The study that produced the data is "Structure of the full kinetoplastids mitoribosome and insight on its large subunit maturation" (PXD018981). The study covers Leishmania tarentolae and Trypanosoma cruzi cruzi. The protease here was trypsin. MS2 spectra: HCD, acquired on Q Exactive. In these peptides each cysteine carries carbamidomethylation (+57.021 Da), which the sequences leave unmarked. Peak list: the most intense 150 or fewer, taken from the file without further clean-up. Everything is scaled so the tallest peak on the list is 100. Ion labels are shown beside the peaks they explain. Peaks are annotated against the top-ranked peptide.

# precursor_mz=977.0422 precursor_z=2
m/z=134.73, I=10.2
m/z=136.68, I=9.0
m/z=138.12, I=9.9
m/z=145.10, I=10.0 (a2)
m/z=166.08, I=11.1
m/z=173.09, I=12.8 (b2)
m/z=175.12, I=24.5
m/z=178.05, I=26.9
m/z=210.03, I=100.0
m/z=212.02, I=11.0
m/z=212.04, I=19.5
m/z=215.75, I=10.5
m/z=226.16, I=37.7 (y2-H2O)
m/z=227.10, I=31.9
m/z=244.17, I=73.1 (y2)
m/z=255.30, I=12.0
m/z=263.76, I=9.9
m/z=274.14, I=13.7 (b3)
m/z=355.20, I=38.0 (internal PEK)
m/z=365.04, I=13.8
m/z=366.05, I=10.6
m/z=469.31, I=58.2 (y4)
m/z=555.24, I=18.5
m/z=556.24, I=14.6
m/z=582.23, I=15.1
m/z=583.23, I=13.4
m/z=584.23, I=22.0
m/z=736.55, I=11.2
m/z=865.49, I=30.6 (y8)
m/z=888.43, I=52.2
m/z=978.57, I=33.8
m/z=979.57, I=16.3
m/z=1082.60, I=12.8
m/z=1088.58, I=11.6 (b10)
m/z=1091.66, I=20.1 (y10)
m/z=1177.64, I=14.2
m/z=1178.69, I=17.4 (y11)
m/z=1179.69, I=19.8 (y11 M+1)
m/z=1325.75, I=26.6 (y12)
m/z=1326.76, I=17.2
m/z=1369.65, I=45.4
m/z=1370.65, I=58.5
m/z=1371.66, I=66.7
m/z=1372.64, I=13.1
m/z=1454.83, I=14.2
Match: TATPEKFSILGTTHPKPK
Probability correct: 0.90
Modifications: none; Chemical formula: C89H145N23O26; Theoretical neutral mass: 1952.0731 Da; Precursor mass error: -1.7 ppm; Matched intensity: 33%; Backbone bonds with an ion: 8 of 17; Termini: one end was not made by the enzyme; Stretches of unproven order: T1-A2, P4-K6, G11-H14, P15-K16, P17-K18